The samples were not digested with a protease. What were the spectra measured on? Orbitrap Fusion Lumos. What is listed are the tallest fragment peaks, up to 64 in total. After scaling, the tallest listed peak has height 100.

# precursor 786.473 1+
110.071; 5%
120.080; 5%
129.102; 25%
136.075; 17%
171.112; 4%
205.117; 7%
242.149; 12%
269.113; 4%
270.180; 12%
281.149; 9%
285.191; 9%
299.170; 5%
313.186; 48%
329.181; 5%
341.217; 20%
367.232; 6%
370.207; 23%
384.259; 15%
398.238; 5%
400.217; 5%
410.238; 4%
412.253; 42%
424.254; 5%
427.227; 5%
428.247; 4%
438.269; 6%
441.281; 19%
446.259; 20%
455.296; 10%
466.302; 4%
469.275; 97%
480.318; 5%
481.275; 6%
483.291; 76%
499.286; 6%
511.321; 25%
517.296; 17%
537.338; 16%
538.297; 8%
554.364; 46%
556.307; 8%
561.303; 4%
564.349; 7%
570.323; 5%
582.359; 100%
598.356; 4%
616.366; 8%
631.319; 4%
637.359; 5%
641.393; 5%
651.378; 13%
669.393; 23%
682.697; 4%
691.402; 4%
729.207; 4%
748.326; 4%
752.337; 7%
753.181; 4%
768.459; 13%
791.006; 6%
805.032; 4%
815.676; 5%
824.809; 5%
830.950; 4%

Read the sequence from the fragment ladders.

The precursor at m/z 786.473 with charge 1+ has a neutral mass of 785.466 Da.

y ions: C-terminus first, starting mass water plus a proton (19.018):
y(n) 205.117: +186.099 = maybe W, or S + V; order not shown
y(n) 446.259: +241.142 = maybe L/I + Q; order not shown
y(n) 517.296: +71.037 = A
y(n) 616.366: +99.070 = V
Intact peptide (MH+) less the final y ion: 170.11 = maybe A + V, or G + L/I; order not shown

b-ion series, N-terminus onward, starting at 1.007 (a proton):
b2 171.112: +170.105 = maybe A + V, or G + L/I; order not shown
b3 270.180: +99.068 = V
b4 341.217: +71.037 = A
b5 412.253: +71.036 = A
b6 469.275: +57.022 = G
b7 582.359: +113.084 = L/I
b8 669.393: +87.034 = S
Gap from the last b ion to MH+ - H2O: 99.07 = V

That gives [170.105 Da]VAAGLSV; these steps do not settle the rest. L stands for leucine or isoleucine, which have the same mass.

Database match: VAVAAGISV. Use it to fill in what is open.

Gap 170.105 -> VA (170.106)
Its calculated mass is 785.465 Da, and the precursor gives 785.466.

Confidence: 95%
Peak annotations: 171.11 = b2, 205.12 = y2, 242.15 = internal AVA, 270.18 = b3, 299.17 = internal VAAG, 313.19 = internal AVAA, 329.18 = internal AGIS, 341.22 = b4, 384.26 = a5, 412.25 = b5, 428.25 = y5-H2O, 441.28 = a6, 446.26 = y5, 469.28 = b6, 499.29 = y6-H2O, 517.30 = y6, 554.36 = a7, 564.35 = b7-H2O, 582.36 = b7, 598.36 = y7-H2O, 616.37 = y7, 641.39 = a8, 651.38 = b8-H2O, 669.39 = b8, 768.46 = parent-H2O